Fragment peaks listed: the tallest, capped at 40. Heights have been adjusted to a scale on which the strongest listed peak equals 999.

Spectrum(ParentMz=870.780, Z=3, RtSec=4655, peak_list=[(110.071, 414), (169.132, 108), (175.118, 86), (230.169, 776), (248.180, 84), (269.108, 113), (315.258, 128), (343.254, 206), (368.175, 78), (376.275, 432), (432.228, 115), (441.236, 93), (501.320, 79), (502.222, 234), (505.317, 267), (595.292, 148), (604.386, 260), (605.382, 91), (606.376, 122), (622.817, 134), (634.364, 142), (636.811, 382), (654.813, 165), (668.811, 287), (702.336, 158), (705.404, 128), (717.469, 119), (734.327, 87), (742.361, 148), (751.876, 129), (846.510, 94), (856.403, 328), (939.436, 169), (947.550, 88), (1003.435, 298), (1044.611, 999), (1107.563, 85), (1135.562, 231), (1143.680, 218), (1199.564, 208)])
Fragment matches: 376.275 is y1 +K[TMT6plex], 505.317 is y2 +E, 604.386 is y3 +V, 717.469 is y4 +L, 846.510 is y5 +E, 1044.611 is y7 +PT, 1143.680 is y8 +V, 432.228 is b2 +[TMT6plex]-SD, 595.292 is b3 +Y, 742.361 is b4 +F, 856.403 is b5 +N, 1003.435 is b6 +M[Oxidation], 1199.564 is b8 +PV, 668.811 is b9^2 +H, 734.327 is b10^2 +M, 939.436 is b6-64, 1135.562 is b8-64, 269.108 is int(HM), 368.175 is int(VHM), 441.236 is int(PTEL), 110.071 is H immonium, 230.169 is intact tag
Possible sequences:
  [TMT6plex]-SDYFNM[Oxidation]PVHMVPTELVEK[TMT6plex]	near certain
Molecular formula: C112[13C]8H186N24[15N]2O34S2
Share of listed intensity explained: 70%
Bonds covered: 14 of 17
Order not fixed by the main ion series: S1-D2, P7-V8, P12-T13

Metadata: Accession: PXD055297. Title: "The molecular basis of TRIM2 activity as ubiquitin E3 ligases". Organisms in this study: Homo sapiens and Mus musculus. Experimental condition: method: TMT isobaric labelling, high pH reversed-phase fractionation, nanoLC-MS/MS DDA; fraction: fraction 3. Digestion: trypsin. These are HCD spectra.